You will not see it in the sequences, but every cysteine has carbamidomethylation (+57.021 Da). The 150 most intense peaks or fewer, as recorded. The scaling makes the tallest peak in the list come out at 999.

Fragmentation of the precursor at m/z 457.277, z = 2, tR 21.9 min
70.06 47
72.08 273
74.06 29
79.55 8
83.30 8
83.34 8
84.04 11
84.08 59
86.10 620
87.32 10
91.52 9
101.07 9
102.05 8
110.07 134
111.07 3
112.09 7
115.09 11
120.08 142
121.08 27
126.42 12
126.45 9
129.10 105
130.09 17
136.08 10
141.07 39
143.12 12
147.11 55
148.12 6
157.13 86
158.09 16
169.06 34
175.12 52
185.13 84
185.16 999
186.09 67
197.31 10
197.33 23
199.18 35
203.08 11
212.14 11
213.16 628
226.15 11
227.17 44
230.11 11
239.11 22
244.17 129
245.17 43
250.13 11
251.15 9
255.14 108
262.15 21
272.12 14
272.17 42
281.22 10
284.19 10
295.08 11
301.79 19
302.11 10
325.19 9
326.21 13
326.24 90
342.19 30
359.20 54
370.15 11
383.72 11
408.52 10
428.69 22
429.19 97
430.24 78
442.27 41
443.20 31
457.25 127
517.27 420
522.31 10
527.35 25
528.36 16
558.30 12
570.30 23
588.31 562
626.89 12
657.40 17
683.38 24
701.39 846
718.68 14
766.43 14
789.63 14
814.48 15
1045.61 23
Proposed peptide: VILASASPR (99%)
Mods: none | Chemical formula: C40H72N12O12 | Monoisotopic mass: 912.5393 Da | Backbone bonds with an ion: 8 of 8 | Protein match: Maf-like protein (SMACR_02861, A0A8S8ZX43) | Protein positions: 51-59 | Precursor neutral mass: 912.539 Da | Order taken from the database: none
Matched peaks: a2 (185.16) | y7 (701.39) | b2 (213.16) | imm(L/I) (86.10) | y6 (588.31) | y5 (517.27) | imm(V) (72.08) | y2-NH3 (255.14) | b3 (326.24) | int LA-CO (157.13) | int LA (185.13) | y4 (430.24) | y3 (359.20) | y1 (175.12) | imm(P) (70.06) | int IL (227.17) | y2 (272.17) | int IL-CO (199.18) | y7-H2O^2 (342.19) | y7-H2O (683.38) | y6-H2O (570.30) | y1-NH3 (158.09) | y8 (814.48) | y5-H2O^2 (250.13) | int ASA (230.11) | imm(R-NH3) (112.09)

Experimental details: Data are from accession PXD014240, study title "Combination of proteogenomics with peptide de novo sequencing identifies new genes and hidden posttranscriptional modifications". Taxon: Sordaria macrospora. Sample conditions: strain: R19027 (wild type); genotype: wild type; genome: PRJNA391581; material: mycelium; time: 7 days; medium: BMM liquid medium; method: trypsin digestion, pH 8. The digesting enzyme was trypsin.